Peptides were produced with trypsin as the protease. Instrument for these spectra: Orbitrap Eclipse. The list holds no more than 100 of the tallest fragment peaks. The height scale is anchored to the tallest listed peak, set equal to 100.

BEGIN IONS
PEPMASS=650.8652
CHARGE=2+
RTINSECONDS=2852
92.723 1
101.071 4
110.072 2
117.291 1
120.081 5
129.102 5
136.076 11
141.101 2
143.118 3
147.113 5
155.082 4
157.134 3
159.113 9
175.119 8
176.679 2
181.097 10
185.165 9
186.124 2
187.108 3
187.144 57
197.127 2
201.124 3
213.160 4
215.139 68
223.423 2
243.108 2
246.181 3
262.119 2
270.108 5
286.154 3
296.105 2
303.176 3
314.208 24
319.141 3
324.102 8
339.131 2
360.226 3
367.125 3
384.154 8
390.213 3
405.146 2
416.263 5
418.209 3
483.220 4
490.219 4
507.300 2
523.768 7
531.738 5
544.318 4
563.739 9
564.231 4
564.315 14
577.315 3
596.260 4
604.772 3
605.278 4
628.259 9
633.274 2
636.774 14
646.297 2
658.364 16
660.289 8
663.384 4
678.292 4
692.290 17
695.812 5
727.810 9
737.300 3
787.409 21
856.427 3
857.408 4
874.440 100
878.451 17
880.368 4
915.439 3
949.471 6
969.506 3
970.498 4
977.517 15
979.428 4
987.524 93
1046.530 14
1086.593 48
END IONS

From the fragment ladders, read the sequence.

The precursor's neutral mass is 1299.716 Da, given m/z 650.8652 and charge 2+.

y series | from C-terminus | start H2O + H+ (19.018):
y1 175.119: +156.101 = R
y2 303.176: +128.057 = Q
y3 416.263: +113.087 = L/I
y4 544.318: +128.055 = Q
y5 658.364: +114.046 = N
y6 787.409: +129.045 = E
y7 874.440: +87.031 = S
y8 987.524: +113.084 = L/I
y9 1086.593: +99.069 = V
How far from the last y ion to MH+? 214.13 = maybe L/I + T; order not shown

From the N-terminus, the b series, with one proton (1.007) as its origin:
b2 215.139: +214.132 = maybe L/I + T; order not shown
b3 314.208: +99.069 = V

Sequence with mass gaps: (214.132 Da)VLSENQLQR. L = Leu or Ile.

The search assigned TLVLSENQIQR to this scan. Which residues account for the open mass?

- TL: calculated 214.132, observed 214.132
The whole peptide comes to 1299.715 Da, against 1299.716 measured.

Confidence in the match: very strong, 99%
Peak assignments:
175.119,y1
303.176,y2
416.263,y3
544.318,y4
658.364,y5
787.409,y6
874.440,y7
987.524,y8
1086.593,y9
215.139,b2
314.208,b3
286.154,y2-NH3
856.427,y7-H2O
857.408,y7-NH3
969.506,y8-H2O
970.498,y8-NH3
197.127,b2-H2O
187.144,a2
185.165,int LV-CO
201.124,int LS
213.160,int LV
243.108,int NQ
101.071,imm Q